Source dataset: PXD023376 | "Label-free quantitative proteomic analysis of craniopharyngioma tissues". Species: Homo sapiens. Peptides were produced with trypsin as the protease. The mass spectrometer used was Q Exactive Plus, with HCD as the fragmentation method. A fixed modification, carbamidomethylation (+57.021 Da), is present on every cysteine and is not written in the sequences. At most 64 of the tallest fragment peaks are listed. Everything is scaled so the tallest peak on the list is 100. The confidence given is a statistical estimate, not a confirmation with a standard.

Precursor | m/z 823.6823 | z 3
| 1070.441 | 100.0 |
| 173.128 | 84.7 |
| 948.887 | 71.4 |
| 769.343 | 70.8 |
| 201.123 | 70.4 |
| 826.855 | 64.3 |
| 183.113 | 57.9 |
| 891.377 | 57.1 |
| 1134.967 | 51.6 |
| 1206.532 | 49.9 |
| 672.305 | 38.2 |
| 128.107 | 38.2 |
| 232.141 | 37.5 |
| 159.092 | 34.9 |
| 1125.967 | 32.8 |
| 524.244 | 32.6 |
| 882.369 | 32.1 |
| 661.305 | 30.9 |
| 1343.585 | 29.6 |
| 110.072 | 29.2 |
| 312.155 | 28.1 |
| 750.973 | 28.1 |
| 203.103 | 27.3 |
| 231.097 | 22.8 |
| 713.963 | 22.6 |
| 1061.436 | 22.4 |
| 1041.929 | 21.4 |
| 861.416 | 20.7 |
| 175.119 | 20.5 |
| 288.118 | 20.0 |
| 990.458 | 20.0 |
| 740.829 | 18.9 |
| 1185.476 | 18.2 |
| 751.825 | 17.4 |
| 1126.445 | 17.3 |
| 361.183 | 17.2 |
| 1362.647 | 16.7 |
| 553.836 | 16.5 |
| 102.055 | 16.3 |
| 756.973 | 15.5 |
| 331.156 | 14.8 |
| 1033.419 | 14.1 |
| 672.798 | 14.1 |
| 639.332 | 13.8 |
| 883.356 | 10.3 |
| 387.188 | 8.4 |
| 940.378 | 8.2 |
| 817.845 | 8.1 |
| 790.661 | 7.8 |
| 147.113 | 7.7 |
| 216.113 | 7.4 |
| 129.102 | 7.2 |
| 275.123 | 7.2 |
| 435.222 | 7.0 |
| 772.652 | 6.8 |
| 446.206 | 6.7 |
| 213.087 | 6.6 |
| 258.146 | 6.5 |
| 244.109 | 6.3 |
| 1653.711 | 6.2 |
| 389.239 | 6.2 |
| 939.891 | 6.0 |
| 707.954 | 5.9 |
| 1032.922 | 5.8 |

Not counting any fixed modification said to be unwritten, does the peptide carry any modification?
Modifications to report: none.

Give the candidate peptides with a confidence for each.
#1 VTEGWDEDGHHSEESLHYEGR (99%)

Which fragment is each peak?
E immonium 102.055 | H immonium 110.072 | W immonium 159.092 | a2 173.128 | y1 175.119 | b2-H2O 183.113 | b2 201.123 | TE-CO internal 203.103 | TE-H2O internal 213.087 | GW-CO internal 216.113 | TE internal 231.097 | y2 232.141 | GW internal 244.109 | HH internal 275.123 | TEG internal 288.118 | b3-H2O 312.155 | y5²⁺ 331.156 | y3 361.183 | b4 387.188 | y4 524.244 | y5 661.305 | y11²⁺ 672.305 | y18³⁺ 713.963 | y12²⁺ 740.829 | y19³⁺ 756.973 | y13²⁺ 769.343 | y20³⁺ 790.661 | y14-H2O²⁺ 817.845 | y14²⁺ 826.855 | y7 861.416 | y15-H2O²⁺ 882.369 | y15²⁺ 891.377 | y16-H2O²⁺ 939.891 | y16-NH3²⁺ 940.378 | y16²⁺ 948.887 | y8 990.458 | y17-H2O²⁺ 1032.922 | y17-NH3²⁺ 1033.419 | y17²⁺ 1041.929 | y18-H2O²⁺ 1061.436 | y18²⁺ 1070.441 | y19-H2O²⁺ 1125.967 | b10 1126.445 | y19²⁺ 1134.967 | y20²⁺ 1185.476 | y10 1206.532 | y11 1343.585